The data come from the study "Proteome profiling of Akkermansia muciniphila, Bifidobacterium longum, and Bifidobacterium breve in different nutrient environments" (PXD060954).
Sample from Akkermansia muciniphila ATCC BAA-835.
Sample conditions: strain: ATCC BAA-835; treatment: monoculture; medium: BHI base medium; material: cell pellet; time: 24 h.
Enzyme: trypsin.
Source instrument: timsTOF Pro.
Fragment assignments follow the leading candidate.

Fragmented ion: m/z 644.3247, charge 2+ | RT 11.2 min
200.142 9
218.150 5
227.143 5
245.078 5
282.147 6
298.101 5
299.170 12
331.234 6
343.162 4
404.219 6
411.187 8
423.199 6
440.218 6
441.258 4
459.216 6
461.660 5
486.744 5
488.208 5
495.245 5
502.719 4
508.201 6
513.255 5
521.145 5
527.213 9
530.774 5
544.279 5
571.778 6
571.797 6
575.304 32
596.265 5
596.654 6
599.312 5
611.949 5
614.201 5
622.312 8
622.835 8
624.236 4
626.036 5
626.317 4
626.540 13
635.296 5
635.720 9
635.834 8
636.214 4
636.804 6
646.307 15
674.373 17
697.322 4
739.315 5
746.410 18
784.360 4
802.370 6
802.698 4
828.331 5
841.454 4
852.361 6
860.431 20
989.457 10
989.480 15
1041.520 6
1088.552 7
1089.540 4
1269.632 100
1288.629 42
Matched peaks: y5 = 575.304, y8 = 860.431, y6 = 674.373, y9 = 989.480, b3 = 299.170, b4-NH3 = 411.187, y10 = 1088.552, b3-NH3 = 282.147, y3 = 331.234, y11-NH3(2+) = 571.778, b6-H2O = 596.265, y9(2+) = 495.245, y2 = 218.150
Assignment: QAVEDAVN(+0.98)EIAK - 95%
PTMs: deamidation on N8
Molecular formula: C54H90N14O22
Precursor mass error: -0.4 ppm
Explained intensity: 24%
Protein: Large ribosomal subunit protein uL5 (rplE, B2UQM3)
Residues the ladder does not order: Q1-A2, D5-A6, N8-E9, A11-K12